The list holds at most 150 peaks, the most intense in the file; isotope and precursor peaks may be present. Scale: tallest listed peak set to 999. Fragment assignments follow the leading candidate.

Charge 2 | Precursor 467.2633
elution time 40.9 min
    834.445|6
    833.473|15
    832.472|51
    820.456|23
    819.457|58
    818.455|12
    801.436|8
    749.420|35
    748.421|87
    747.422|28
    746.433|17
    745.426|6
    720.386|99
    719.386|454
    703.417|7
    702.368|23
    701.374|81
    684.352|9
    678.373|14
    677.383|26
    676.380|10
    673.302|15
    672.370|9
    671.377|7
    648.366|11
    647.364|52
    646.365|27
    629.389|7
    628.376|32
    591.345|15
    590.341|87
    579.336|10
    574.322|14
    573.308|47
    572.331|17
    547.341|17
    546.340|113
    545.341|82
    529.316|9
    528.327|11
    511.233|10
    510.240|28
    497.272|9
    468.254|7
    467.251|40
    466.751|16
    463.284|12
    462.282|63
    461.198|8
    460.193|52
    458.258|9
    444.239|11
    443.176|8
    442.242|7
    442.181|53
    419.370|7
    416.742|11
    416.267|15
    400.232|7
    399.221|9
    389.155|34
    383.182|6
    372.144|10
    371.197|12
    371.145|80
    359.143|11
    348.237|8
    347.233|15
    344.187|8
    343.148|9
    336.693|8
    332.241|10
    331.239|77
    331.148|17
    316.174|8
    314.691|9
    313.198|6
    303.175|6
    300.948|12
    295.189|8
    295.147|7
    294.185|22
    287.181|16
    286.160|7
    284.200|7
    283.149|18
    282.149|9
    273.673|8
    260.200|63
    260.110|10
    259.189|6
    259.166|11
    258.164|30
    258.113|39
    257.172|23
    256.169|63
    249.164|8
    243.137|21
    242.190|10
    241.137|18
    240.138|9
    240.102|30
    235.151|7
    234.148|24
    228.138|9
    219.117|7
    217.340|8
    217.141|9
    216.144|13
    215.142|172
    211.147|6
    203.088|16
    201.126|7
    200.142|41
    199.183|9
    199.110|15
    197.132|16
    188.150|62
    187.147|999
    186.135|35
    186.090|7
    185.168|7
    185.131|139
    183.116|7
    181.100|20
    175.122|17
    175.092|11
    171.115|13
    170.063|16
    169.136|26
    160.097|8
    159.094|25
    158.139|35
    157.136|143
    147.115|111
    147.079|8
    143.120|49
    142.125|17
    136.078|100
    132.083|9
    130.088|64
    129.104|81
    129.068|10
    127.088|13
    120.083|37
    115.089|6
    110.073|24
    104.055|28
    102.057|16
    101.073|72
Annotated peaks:
y1 +K: 147.115
y2 +L: 260.200
y3 +A: 331.239
y4 +M: 462.282
y5 +Q: 590.341
y6 +E: 719.386
y7 +L: 832.472
y7(2+): 416.742
b2 +TL: 215.142
b3 +E: 344.187
y1-H2O: 129.104
y1-NH3: 130.088
y2-H2O: 242.190
y6-H2O: 701.374
b2-H2O: 197.132
a2: 187.147
precursor-H2O(2+): 458.258
internal MA-CO: 175.092
internal MA: 203.088
internal EQ-H2O: 240.102
internal LE: 243.137
internal EQ: 258.113
internal QM: 260.110
internal MAL: 316.174
internal QMA: 331.148
internal EQM-H2O: 371.145
internal LEQ: 371.197
internal EQM: 389.155
internal EQMA: 460.193
imm Q: 101.073
imm E: 102.057
imm M: 104.055
a2 13C: 188.150
b2 13C: 216.144
y3 13C: 332.241
internal EQM-H2O 13C: 372.144
internal EQMA 13C: 461.198
y4 13C: 463.284
y5 13C: 591.345
y6 13C: 720.386
y7 13C: 833.473
Top hit: TLEQMALK (0.99)
Elemental formula: C40H72N10O13S | Bond coverage: 7 of 7 | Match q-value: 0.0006 | Protein match: Uncharacterized protein (BTBSAS_50128, A0A1D2KK11) | Residues: 18-25 | Taxon: Brochothrix thermosphacta
Probably co-isolated: LAAMPTISK (2+), giving b2 185.131, y2 234.148, b3 256.169, y3 347.233, y5 545.341, y6 676.380, y7 747.422, y8 818.455

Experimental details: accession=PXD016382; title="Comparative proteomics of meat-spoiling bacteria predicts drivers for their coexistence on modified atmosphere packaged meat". Sample details: material: bacterial cells; medium: meat simulation medium; time: exponential growth phase. Digestion: trypsin. Instrument = Q Exactive HF-X; fragmentation = HCD.